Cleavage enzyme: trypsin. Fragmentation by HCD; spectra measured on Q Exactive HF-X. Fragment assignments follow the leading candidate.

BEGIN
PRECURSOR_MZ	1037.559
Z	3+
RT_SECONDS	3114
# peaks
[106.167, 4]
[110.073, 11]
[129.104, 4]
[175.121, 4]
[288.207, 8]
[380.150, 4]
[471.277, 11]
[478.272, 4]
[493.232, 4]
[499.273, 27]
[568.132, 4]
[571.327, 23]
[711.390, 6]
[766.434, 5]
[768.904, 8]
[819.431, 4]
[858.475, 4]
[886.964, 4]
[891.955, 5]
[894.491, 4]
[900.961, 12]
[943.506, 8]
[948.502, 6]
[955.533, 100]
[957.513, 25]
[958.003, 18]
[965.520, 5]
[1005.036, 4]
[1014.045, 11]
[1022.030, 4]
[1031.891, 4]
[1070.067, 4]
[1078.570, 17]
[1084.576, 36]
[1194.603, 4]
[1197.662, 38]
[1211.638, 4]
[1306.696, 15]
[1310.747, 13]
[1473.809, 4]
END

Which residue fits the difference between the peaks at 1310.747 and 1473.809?
A difference of 163.062 is observed; it matches tyrosine (Y), residue mass 163.063.

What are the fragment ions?
ion	m/z
y9	955.533
y11	1197.662
y10	1084.576
b4	499.273
y5	571.327
b20(2+)	1078.570
y25(2+)	1306.696
y12	1310.747
b17(2+)	900.961
immonium H	110.073
a4	471.277
b19(2+)	1014.045
y2	288.207
b15(2+)	768.904
b14(2+)	711.390
b9-NH3	948.502
b17-H2O(2+)	891.955
b7	766.434
b16(2+)	819.431
int(DTY)	380.150
y13	1473.809
y8	858.475
int(DTYI)	493.232
b12	1194.603
y9(2+)	478.272
b19-H2O(2+)	1005.036
y1	175.121
b8	894.491

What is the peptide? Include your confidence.
FTIHPGIQADGGKVDTYIIEPSTVPGEIR [confident, 99%]

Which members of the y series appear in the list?
y1, y2, y5, y8, y9, y10, y11, y12, y13 and y25.